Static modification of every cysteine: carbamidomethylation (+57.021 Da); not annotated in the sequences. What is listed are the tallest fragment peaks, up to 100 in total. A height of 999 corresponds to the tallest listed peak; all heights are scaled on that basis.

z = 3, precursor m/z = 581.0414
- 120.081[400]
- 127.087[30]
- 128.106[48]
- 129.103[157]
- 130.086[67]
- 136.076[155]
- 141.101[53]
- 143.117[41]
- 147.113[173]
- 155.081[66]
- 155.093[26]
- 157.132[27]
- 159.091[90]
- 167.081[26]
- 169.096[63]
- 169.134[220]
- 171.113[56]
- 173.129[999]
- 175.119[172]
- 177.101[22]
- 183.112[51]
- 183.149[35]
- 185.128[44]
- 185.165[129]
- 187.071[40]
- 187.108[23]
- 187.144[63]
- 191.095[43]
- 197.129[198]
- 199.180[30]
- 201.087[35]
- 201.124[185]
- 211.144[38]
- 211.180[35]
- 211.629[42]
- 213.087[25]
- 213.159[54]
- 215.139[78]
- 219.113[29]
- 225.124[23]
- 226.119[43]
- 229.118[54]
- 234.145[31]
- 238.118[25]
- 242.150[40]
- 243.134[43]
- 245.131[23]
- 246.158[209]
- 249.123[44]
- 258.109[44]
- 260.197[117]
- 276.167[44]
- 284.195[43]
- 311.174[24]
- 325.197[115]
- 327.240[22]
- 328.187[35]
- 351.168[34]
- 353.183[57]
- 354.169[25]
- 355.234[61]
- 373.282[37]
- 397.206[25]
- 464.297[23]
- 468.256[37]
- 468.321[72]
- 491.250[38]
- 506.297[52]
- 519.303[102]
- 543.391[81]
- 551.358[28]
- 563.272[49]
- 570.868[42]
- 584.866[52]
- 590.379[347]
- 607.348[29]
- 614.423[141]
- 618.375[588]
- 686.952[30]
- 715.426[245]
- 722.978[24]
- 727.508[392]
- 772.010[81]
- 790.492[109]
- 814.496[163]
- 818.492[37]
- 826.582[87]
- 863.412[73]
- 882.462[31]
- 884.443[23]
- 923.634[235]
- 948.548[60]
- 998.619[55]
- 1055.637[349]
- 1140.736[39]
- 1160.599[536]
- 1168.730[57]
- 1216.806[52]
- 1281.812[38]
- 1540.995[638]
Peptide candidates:
#1 SLPARPPVPVLAGLLLK	near certain
Monoisotopic mass: 1740.1026 Da
Matched intensity: 45%
Bond coverage: 11 of 16
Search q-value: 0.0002
Observed mass: 1740.102 Da
Residues the ladder does not order: S1-L2, P3-A4, P6-V8, G13-L14
Marked peaks:
129.10 → y(1)-H2O
130.09 → y(1)-NH3
147.11 → y(1)
173.13 → a(2)
183.11 → b(2)-H2O
187.14 → y(3) 2+
201.12 → b(2)
242.15 → internal-LAG
260.20 → y(2)
284.20 → internal-VLA
325.20 → internal-PAR
355.23 → internal-LAGL
373.28 → y(3)
519.30 → internal-PARPP
543.39 → y(5)
551.36 → internal-PVLAGL
614.42 → y(6)
618.38 → internal-PARPPV
686.95 → y(13) 2+
727.51 → y(7)
790.49 → a(8)
818.49 → b(8)
826.58 → y(8)
923.63 → y(9)
1216.81 → y(12)
1541.00 → y(15)

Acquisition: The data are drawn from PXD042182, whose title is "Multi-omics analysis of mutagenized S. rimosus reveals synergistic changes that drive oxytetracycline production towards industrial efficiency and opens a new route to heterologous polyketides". The sample derives from Streptomyces rimosus subsp. rimosus. Sample details: material: cells. Digestion: trypsin. The instrument in this experiment was Q Exactive HF. Charge deconvolution was applied to those fragments whose charge was readable.